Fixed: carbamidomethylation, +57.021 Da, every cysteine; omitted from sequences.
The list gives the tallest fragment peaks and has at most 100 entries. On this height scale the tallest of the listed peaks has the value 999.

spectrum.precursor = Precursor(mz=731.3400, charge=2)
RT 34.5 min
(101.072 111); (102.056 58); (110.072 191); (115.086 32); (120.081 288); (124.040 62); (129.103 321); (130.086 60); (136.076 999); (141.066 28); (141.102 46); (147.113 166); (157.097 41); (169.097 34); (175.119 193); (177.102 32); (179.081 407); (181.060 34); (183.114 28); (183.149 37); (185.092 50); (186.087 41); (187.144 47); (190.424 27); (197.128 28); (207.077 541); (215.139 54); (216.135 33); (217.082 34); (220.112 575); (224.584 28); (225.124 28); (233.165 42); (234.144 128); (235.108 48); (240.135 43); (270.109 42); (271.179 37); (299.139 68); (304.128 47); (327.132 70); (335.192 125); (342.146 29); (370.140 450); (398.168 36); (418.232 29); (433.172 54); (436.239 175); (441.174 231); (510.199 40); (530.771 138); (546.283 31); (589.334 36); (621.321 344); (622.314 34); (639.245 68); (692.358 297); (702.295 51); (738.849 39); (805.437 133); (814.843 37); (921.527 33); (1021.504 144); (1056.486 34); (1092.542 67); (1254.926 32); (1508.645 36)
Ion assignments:
mz,ion
101.07,Q immonium
102.06,E immonium
129.10,y1-H2O
130.09,y1-NH3
136.08,Y immonium
147.11,y1
179.08,a1
186.09,int(GQ)
207.08,b1
216.14,y2-H2O
217.08,int(SE)
234.14,y2
235.11,int(YA)
335.19,y3
342.15,a2
370.14,b2
418.23,y4-H2O
436.24,y4
441.17,b3
510.20,b4-H2O
546.28,y5-H2O
621.32,y6
639.25,b5-H2O
692.36,y7
805.44,y8
1021.50,y10
1092.54,y11
Peptide call: [+43.0058]-YYASEIAGQTTSK
Confidence: probable
Modifications: carbamylation on the N-terminus
Calculated mass: 1460.6783 Da
Precursor mass error: -8.8 ppm
Intensity explained: 65%
Bond coverage: 10 of 12
Source protein: Short/branched chain specific acyl-CoA dehydrogenase, mitochondrial (ACADSB, P45954)
Location: 372-384
Protein's organism: Homo sapiens
Neutral mass: 1460.665 Da
Order not shown by the fragments: S4-E5, G8-Q9

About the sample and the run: This sample is of Homo sapiens origin. Sample details: material: lung tissue; clinical group: adjacent non-tumor lung; method: label-free LC-MS/MS, Q Exactive, basic reversed-phase fractionation; fraction: bRPLC fraction 08. The digestion used trypsin. Fragmentation by HCD.